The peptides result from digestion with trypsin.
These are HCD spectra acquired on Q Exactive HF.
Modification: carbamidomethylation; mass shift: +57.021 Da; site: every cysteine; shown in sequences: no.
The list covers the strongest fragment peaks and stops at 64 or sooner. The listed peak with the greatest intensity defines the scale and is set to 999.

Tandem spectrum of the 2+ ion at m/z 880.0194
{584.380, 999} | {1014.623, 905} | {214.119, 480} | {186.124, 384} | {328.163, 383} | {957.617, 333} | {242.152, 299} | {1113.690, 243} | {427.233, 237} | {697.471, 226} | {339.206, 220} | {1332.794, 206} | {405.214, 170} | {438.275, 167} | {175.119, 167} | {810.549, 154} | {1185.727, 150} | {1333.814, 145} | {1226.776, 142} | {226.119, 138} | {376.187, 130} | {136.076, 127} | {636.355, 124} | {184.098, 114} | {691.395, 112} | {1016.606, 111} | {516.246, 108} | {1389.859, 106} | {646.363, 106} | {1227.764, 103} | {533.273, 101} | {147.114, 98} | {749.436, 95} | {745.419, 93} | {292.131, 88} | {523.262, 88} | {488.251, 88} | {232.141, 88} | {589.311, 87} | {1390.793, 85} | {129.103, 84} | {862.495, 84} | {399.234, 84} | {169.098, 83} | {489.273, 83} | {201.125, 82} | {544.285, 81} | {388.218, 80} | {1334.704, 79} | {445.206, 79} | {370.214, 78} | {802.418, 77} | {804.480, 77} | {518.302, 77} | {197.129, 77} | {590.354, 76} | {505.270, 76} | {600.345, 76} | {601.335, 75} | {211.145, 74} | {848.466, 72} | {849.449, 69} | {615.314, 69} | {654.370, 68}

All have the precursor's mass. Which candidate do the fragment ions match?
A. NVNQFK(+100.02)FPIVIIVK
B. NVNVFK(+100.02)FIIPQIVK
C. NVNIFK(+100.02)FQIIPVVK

B, i.e. NVNVFK(+100.02)FIIPQIVK. b and y ions matched in the spectrum: 3 for A, 11 for B and 3 for C.

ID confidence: 0.90
Assignments: {"147.11": "y1", "584.38": "y5", "697.47": "y6", "810.55": "y7", "957.62": "y8", "1185.73": "y9", "1332.79": "y10", "214.12": "b2", "328.16": "b3", "427.23": "b4", "802.42": "b6", "129.10": "y1-18", "186.12": "a2", "399.23": "a4", "339.21": "internal IPQ", "438.28": "internal PQIV", "489.27": "internal K(+100.02)FI", "523.26": "internal FK(+100.02)F"}